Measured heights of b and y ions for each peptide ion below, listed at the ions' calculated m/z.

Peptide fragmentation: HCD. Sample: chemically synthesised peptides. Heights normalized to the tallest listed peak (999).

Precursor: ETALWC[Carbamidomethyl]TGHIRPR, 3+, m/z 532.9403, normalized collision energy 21
231.098|67 [b(2)+]
302.135|84 [b(3)+]
368.222|31 [y(6)++]
415.219|46 [b(4)+]
418.746|52 [y(7)++]
498.761|479 [y(8)++]
591.801|999 [y(9)++]
648.343|240 [y(10)++]
683.862|392 [y(11)++]
734.385|31 [y(12)++]

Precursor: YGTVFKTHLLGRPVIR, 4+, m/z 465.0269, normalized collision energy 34
175.119|234 [y(1)+]
221.092|326 [b(2)+]
288.203|26 [y(2)+]
322.140|49 [b(3)+]
349.227|55 [y(6)++]
354.229|61 [y(9)+++]
387.912|47 [y(10)+++]
405.769|217 [y(7)++]
430.610|103 [y(11)+++]
462.311|309 [y(8)++]
479.633|347 [y(12)+++]
484.324|130 [y(4)+]
512.656|143 [y(13)+++]
530.841|348 [y(9)++]
546.339|79 [y(14)+++]
565.346|381 [y(15)+++]
581.364|999 [y(10)++]
609.338|31 [b(11)++]
645.412|673 [y(11)++]
697.447|16 [y(6)+]
718.946|927 [y(12)++]
768.480|147 [y(13)++]
934.478|18 [b(8)+]

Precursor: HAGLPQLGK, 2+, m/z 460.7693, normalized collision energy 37
147.113|565 [y(1)+]
204.134|629 [y(2)+]
209.103|659 [b(2)+]
238.634|69 [b(5)++]
266.125|268 [b(3)+]
317.218|305 [y(3)+]
379.209|999 [b(4)+]
476.262|173 [b(5)+]
542.330|510 [y(5)+]
604.320|377 [b(6)+]
712.435|103 [y(7)+]
783.472|116 [y(8)+]

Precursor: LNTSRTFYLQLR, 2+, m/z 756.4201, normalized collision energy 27
175.119|999 [y(1)+]
228.134|378 [b(2)+]
329.182|124 [b(3)+]
416.262|168 [y(3)+]
572.315|241 [b(5)+]
612.822|230 [b(10)++]
642.857|139 [y(10)++]
669.364|238 [b(11)++]
673.363|131 [b(6)+]
820.431|133 [b(7)+]
839.477|312 [y(6)+]
940.525|801 [y(7)+]
983.495|313 [b(8)+]
1096.579|533 [b(9)+]
1224.637|639 [b(10)+]
1337.721|556 [b(11)+]

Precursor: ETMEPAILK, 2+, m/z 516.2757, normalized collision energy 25
147.113|73 [y(1)+]
231.098|66 [b(2)+]
260.197|106 [y(2)+]
271.189|18 [y(5)++]
362.138|8 [b(3)+]
373.281|33 [y(3)+]
401.231|99 [y(7)++]
444.318|26 [y(4)+]
451.754|27 [y(8)++]
491.181|8 [b(4)+]
541.371|999 [y(5)+]
670.413|232 [y(6)+]
801.454|257 [y(7)+]
902.502|19 [y(8)+]

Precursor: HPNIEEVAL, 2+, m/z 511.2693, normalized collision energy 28
132.102|533 [y(1)+]
203.139|579 [y(2)+]
235.119|110 [b(2)+]
296.148|59 [b(5)++]
302.207|13 [y(3)+]
349.162|10 [b(3)+]
360.669|125 [b(6)++]
410.203|87 [b(7)++]
445.722|13 [b(8)++]
462.246|63 [b(4)+]
591.289|111 [b(5)+]
720.331|999 [b(6)+]
819.400|964 [b(7)+]
890.437|472 [b(8)+]

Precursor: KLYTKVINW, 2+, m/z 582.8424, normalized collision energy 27
205.097|353 [y(1)+]
242.186|277 [b(2)+]
319.140|587 [y(2)+]
367.234|9 [b(6)++]
405.250|162 [b(3)+]
423.776|35 [b(7)++]
432.224|86 [y(3)+]
480.797|232 [b(8)++]
506.297|121 [b(4)+]
531.293|44 [y(4)+]
634.392|139 [b(5)+]
659.388|139 [y(5)+]
733.461|237 [b(6)+]
760.435|286 [y(6)+]
846.545|477 [b(7)+]
923.499|999 [y(7)+]
960.588|234 [b(8)+]
1036.583|540 [y(8)+]

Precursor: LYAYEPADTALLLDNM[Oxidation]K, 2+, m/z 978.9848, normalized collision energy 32
147.113|14 [y(1)+]
277.155|999 [b(2)+]
294.148|55 [y(2)+]
348.192|850 [b(3)+]
408.191|166 [y(3)+]
511.255|50 [b(4)+]
523.218|224 [y(4)+]
636.302|303 [y(5)+]
640.298|46 [b(5)+]
659.340|107 [y(12)++]
749.386|222 [y(6)+]
862.470|138 [y(7)+]
933.507|72 [y(8)+]
1034.555|83 [y(9)+]
1095.499|7 [b(10)+]
1149.582|55 [y(10)+]
1208.583|9 [b(11)+]
1220.619|42 [y(11)+]
1317.672|502 [y(12)+]
1446.714|64 [y(13)+]
1609.778|21 [y(14)+]
1680.815|23 [y(15)+]